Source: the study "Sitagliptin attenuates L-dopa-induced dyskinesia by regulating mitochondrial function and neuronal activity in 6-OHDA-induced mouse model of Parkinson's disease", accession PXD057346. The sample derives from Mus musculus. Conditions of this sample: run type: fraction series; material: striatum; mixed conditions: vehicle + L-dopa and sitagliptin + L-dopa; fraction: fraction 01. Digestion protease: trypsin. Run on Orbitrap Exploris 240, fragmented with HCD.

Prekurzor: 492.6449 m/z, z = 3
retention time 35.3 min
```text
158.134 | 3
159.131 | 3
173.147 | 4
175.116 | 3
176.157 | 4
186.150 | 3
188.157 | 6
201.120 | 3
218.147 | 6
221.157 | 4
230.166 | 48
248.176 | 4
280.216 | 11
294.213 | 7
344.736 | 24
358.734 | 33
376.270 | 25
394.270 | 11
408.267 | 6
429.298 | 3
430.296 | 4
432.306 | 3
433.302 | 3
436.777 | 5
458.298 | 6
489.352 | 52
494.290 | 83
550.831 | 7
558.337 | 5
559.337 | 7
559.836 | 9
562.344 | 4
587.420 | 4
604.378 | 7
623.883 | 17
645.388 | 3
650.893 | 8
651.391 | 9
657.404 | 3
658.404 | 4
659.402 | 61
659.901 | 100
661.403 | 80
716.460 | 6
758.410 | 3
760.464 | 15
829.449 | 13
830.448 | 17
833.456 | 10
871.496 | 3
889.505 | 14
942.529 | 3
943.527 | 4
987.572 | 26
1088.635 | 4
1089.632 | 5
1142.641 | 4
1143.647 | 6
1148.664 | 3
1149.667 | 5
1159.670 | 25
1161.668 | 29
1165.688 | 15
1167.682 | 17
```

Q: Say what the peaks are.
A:
* 376.270 = y1
* 489.352 = y2
* 604.378 = y3
* 661.403 = y4
* 760.464 = y5
* 889.505 = y6
* 587.420 = b1
* 294.213 = b1²⁺
* 716.460 = b2
* 358.734 = b2²⁺
* 408.267 = b3²⁺
* 436.777 = b4²⁺
* 987.572 = b5
* 494.290 = b5²⁺
* 550.831 = b6²⁺
* 871.496 = y6-H2O
* 230.166 = tag ion

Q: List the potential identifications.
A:
1. [+229.1629]-K[+229.1629]EVGDIK[+229.1629] (confidence 99%)

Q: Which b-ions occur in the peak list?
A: b1, b2, b3, b4, b5 and b6.

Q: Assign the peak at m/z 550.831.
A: Ion b6²⁺ is the peak at m/z 550.831: the first 6 residues (KEVGDI), charge 2+.

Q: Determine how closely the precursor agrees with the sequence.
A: Error -13.5 ppm vs. calculated m/z 492.6515.

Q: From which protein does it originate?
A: THUMP domain-containing protein 1 (Thumpd1, Q99J36), residues 101 to 107.